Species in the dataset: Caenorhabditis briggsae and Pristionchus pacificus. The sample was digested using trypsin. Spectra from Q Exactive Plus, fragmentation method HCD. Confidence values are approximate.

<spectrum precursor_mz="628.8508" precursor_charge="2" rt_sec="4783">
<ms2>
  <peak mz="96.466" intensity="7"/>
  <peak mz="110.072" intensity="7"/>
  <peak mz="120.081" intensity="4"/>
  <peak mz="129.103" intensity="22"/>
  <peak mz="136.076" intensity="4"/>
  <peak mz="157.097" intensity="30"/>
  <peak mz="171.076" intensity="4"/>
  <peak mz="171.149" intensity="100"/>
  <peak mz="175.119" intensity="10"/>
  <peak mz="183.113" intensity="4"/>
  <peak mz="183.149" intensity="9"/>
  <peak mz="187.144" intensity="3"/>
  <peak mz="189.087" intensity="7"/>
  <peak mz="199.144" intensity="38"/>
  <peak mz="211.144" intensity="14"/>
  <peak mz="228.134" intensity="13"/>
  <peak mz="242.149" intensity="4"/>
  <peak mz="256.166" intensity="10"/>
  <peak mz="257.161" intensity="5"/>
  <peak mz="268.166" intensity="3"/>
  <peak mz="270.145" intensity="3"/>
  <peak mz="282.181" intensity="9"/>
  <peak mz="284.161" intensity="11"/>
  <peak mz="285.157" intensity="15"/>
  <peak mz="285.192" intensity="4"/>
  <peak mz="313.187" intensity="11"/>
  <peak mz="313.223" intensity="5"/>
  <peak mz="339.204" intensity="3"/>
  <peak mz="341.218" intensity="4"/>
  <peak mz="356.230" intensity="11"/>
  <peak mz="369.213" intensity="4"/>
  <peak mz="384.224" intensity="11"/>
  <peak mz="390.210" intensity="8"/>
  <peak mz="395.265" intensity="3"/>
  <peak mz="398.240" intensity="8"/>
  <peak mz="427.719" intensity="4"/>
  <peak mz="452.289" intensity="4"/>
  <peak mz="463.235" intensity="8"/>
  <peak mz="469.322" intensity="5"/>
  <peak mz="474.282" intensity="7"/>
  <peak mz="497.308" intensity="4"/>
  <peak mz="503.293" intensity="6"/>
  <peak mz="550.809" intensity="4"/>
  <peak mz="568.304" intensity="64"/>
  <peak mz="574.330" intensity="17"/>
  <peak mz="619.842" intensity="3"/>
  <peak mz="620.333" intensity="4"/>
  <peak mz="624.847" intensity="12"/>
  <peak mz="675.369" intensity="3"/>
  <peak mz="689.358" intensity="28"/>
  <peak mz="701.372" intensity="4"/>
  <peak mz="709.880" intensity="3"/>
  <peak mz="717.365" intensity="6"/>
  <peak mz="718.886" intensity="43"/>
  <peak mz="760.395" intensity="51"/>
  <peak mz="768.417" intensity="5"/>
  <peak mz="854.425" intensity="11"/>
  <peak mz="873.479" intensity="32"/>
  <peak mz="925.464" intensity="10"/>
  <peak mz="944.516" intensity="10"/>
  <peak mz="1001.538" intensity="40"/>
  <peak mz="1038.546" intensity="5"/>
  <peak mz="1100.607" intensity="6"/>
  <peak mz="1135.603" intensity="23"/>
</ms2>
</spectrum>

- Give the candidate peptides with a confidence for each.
  GVVGALADAINTR
Match probability: 0.99

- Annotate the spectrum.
  * 175.119 = y1
* 390.210 = y3
* 503.293 = y4
* 574.330 = y5
* 689.358 = y6
* 760.395 = y7
* 873.479 = y8
* 944.516 = y9
* 1001.538 = y10
* 1100.607 = y11
* 550.809 = y11^2+
* 157.097 = b2
* 256.166 = b3
* 313.187 = b4
* 384.224 = b5
* 497.308 = b6
* 129.103 = a2
* 285.192 = a4
* 356.230 = a5
* 619.842 = prec-H2O^2+
* 620.333 = prec-NH3^2+
* 228.134 = internal-VGA
* 242.149 = internal-GAL
* 341.218 = internal-VGAL

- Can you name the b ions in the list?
  b2, b3, b4, b5 and b6.

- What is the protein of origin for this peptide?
  Lysophospholipid acyltransferase 5 (WBGene00103916, A0A2A6CZ90, Pristionchus pacificus), residues 2 to 14.

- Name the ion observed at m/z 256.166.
  What appears at m/z 256.166 is b3, namely the first 3 residues (GVV), charge 1+.